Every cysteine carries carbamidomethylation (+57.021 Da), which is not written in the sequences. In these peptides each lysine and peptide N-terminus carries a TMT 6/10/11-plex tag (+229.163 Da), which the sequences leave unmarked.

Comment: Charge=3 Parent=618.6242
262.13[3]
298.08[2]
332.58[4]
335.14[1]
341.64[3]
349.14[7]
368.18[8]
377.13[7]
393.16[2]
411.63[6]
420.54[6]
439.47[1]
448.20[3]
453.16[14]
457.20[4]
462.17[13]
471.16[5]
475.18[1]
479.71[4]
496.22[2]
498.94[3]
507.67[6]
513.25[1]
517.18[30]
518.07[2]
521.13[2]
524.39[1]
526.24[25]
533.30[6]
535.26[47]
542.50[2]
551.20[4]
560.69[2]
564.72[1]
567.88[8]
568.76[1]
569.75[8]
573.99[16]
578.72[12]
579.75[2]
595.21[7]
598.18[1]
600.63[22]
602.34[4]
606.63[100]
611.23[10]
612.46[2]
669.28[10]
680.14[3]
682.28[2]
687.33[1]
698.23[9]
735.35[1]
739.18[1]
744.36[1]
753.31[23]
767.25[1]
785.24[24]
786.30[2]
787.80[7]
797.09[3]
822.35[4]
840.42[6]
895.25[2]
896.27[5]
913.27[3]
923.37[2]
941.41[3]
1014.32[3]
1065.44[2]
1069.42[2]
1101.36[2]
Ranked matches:
1. HEVSASTQST(+79.97)PASSR - very likely
Elemental formula: C69[13C]4H122N22[15N]O31P
Theoretical neutral mass: 1852.8519 Da
Mass error: -0.6 ppm
Species: Homo sapiens
Observed mass: 1852.851 Da
Order not fixed by the main ion series: H1-E2, P11-A12, S14-R15
Explained peaks:
m/z 262.13: y2
m/z 298.08: b3++
m/z 341.64: b4++
m/z 349.14: y3
m/z 377.13: b5++
m/z 457.20: y8++
m/z 462.17: b7-H2O++
m/z 471.16: b7++
m/z 496.22: b2
m/z 507.67: y9++
m/z 517.18: y5
m/z 518.07: y5 M+1
m/z 526.24: b8-H2O++
m/z 535.26: b8++
m/z 551.20: y10++
m/z 569.75: b9-H2O++
m/z 578.72: b9++
m/z 595.21: b3
m/z 669.28: b10++ or b11-H3PO4++
m/z 682.28: b4
m/z 687.33: y7-H3PO4
m/z 698.23: y6
m/z 753.31: b5 or b12++
m/z 785.24: y7
m/z 786.30: y7 M+1
m/z 787.80: b13-H2O++
m/z 822.35: b6-H2O
m/z 840.42: b6
m/z 896.27: y8-NH3
m/z 913.27: y8
m/z 941.41: b7
m/z 1014.32: y9
m/z 1101.36: y10

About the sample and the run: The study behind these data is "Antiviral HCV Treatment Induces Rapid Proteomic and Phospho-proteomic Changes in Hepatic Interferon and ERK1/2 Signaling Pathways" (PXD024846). Sample origin: Homo sapiens. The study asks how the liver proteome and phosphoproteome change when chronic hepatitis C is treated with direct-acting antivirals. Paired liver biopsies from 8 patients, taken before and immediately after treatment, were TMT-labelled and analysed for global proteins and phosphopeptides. The sample: material: liver biopsy; clinical group: chronic hepatitis C virus infection; treatment: before and after direct-acting antiviral therapy mixed in TMT plex. Instrument = Orbitrap Fusion. The fragment scans are low resolution (about ±0.5 m/z).